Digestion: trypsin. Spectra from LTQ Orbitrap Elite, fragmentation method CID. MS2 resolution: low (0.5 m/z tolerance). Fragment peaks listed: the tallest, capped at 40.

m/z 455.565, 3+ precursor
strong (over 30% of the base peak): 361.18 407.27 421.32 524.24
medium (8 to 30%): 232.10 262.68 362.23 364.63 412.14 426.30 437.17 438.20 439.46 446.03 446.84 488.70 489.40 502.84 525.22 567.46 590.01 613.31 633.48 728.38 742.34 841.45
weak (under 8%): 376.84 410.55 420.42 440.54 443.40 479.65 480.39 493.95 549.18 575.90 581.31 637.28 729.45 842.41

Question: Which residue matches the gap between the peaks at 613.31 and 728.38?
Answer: The observed gap, 115.07, agrees with the residue mass of aspartate (D), 115.03.

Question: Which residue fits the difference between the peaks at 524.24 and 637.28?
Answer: Subtraction gives 113.04, which matches the residue mass of leucine or isoleucine (L/I) (113.08).

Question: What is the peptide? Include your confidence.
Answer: VDRLEDLYEGR
Estimated probability: 0.99

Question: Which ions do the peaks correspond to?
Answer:
y2	232.10
y4²⁺	262.68
y3	361.18
y3+i	362.23
b6²⁺	364.63
y6²⁺	376.84
b7²⁺	421.32
y8-H2O²⁺	488.70
b8²⁺	502.84
y4	524.24
y4+i	525.22
b9²⁺	567.46
y9²⁺	575.90
b5	613.31
y10²⁺	633.48
y5	637.28
b6	728.38
b6+i	729.45
b7	841.45
b7+i	842.41